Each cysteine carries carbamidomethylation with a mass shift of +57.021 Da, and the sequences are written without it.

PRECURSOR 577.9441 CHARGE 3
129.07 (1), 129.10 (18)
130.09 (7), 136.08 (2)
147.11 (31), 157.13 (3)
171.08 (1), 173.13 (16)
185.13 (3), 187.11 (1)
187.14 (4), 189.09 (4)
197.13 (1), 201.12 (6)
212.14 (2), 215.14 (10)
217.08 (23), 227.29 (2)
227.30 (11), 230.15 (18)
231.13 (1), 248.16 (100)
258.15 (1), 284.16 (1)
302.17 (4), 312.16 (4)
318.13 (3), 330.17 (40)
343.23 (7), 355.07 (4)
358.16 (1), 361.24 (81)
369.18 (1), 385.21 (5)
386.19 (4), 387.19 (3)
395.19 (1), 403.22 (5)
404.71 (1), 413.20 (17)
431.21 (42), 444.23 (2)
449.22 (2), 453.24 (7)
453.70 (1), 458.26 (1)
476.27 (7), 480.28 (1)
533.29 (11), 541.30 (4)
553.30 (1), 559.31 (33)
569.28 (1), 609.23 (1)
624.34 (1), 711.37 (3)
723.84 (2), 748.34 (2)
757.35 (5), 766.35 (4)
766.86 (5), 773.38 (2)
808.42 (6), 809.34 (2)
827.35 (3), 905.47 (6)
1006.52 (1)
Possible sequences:
- SLEGDHSTPPSAYGSVK (prob. 99%)
Modified residues: none
Chemical formula: C74H114N20O28
Theoretical neutral mass: 1730.8111 Da
Error: -0.4 ppm
Explained intensity: 30%
Bonds covered: 10 of 16
Measured neutral mass: 1730.810 Da
Peptide ends: one end was not made by the enzyme
Fragment ions: 129.10 y1-H2O+, 130.09 y1-NH3+, 136.08 imm(Y), 147.11 y1+, 173.13 a2+, 187.11 y4-NH3++, 201.12 b2+, 302.17 a3+, 312.16 b3-H2O+, 330.17 b3+, 369.18 b4-H2O+, 387.19 b4+, 404.71 y8++, 444.23 y9-H2O++, 453.24 y9++, 453.70 b9-H2O++, 553.30 y5+, 624.34 y6+, 711.37 y7+, 757.35 y15-H2O++, 766.35 y15++, 766.86 y15++ M+1, 808.42 y8+, 809.34 b8-H2O+, 827.35 b8+, 905.47 y9+, 1006.52 y10+

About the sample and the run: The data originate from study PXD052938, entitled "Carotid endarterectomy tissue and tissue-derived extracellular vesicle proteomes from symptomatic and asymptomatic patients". The sample was taken from Homo sapiens. Proteolysis was carried out with trypsin. Instrument used: Orbitrap Exploris 480. Fragmentation used: HCD.